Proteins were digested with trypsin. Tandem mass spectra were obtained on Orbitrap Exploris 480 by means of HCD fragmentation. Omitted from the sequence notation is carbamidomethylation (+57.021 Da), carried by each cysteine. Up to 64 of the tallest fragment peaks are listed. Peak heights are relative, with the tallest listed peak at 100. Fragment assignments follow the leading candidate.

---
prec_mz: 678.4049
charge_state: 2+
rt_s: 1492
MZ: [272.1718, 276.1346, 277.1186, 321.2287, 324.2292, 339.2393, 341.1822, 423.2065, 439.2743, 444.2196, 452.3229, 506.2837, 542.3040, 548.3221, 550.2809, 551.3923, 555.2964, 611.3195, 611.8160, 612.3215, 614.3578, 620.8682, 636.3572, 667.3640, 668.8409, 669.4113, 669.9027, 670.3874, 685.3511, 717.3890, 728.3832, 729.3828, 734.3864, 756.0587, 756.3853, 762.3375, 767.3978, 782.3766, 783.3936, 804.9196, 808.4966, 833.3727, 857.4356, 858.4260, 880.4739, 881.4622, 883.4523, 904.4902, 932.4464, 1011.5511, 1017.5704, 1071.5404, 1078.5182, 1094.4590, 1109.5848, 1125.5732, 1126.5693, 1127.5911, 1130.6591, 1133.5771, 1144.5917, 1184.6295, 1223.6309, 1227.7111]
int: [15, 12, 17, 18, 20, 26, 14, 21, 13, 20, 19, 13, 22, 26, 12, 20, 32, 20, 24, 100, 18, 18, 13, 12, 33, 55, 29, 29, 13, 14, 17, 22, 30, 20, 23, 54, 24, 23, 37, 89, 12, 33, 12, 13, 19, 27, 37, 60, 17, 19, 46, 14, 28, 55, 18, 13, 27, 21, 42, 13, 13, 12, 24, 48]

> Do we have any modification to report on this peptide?
None.

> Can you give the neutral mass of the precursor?
1354.795 Da, found by subtracting 1.00728 from the m/z and multiplying the difference by 2.

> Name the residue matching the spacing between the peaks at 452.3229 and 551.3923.
Delta = 99.0694; match: valine (V) (residue mass 99.0684).

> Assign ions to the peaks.
y2	272.17
y4	548.32
y6	734.39
y8	904.49
y9	1017.57
y10	1130.66
y11	1227.71
y11^2+	614.36
b3	339.24
b4	452.32
b5	551.39
b8	808.50
b11^2+	620.87
b3-18	321.23
PLL internal	324.23

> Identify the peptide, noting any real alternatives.
KPLLVAADIYRP
Probability correct: 99%

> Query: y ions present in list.
y2, y4, y6, y8, y9, y10 and y11.

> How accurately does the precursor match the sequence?
That is an error of -1.5 ppm, since the calculated m/z is 678.4059.